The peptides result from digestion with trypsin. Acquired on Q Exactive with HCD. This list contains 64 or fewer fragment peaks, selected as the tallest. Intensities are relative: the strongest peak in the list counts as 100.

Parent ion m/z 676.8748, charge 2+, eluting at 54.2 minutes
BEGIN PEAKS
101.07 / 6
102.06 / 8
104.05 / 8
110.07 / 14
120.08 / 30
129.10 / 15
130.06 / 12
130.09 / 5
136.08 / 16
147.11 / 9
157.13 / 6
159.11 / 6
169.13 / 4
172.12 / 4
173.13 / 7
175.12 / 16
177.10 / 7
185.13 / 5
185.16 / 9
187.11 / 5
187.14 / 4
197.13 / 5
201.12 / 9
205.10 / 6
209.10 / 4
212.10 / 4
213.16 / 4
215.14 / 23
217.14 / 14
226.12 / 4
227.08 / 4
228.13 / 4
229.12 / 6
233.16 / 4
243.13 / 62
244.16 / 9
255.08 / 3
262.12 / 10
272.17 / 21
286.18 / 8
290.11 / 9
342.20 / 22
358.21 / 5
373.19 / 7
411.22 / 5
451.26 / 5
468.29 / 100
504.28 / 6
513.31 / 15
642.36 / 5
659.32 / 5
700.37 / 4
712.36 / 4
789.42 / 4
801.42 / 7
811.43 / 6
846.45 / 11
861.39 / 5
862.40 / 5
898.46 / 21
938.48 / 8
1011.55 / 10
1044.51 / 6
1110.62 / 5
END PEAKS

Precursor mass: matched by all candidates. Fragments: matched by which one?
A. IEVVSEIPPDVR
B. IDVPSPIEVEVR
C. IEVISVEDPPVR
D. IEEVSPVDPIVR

C = IEVISVEDPPVR.

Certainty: 99%
Assigned peaks:
immonium E: 102.06
internal-SV-CO: 159.11
internal-PV-CO: 169.13
internal-IS-CO: 173.13
y1+: 175.12
internal-VI-CO: 185.16
internal-SV: 187.11
internal-PV: 197.13
internal-IS: 201.12
internal-VI: 213.16
a2+: 215.14
internal-EV: 229.12
b2+: 243.13
b3+: 342.20
y4-NH3+: 451.26
y4+: 468.29
y6+: 712.36
y7+: 811.43
y8+: 898.46
y9+: 1011.55
y10+: 1110.62